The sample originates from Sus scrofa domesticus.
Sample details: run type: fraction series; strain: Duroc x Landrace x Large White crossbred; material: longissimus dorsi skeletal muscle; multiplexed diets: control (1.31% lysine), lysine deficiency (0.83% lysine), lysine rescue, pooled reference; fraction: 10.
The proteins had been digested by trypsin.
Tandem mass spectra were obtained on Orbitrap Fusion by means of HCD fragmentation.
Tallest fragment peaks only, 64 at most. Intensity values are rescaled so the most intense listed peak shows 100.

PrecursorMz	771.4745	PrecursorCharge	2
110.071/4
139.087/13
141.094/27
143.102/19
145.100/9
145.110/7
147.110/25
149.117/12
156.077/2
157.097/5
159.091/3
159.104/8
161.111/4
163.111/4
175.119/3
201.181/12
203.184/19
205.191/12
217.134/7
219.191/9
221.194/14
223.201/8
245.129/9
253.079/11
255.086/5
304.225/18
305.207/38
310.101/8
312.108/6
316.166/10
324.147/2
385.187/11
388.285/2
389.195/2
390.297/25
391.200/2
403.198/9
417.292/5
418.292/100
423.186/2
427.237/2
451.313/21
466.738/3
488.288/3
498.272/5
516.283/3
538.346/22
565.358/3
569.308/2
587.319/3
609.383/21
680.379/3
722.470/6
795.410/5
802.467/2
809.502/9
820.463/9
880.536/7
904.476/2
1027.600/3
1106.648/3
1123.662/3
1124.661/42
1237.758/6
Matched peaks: 451.31 is y1 +K(itraq8), 538.35 is y2 +S, 609.38 is y3 +A, 722.47 is y4 +I, 809.50 is y5 +S, 880.54 is y6 +A, 1027.60 is y7 +F, 1124.66 is y8 +P, 418.29 is b1 +(itraq8)-I, 1106.65 is y8-H2O, 802.47 is b5-H2O, 390.30 is a1, 403.20 is internal PFAS
Proposed peptides: {"(itraq8)-IPFASIASK(itraq8)": "99%"}
Mods: an iTRAQ 8-plex tag on the N-terminus and an iTRAQ 8-plex tag on K9; Molecular formula: C58[13C]14H120N16[15N]2O18; Monoisotopic mass: 1540.9438 Da; Matched intensity: 40%; Backbone bonds with an ion: 8 of 8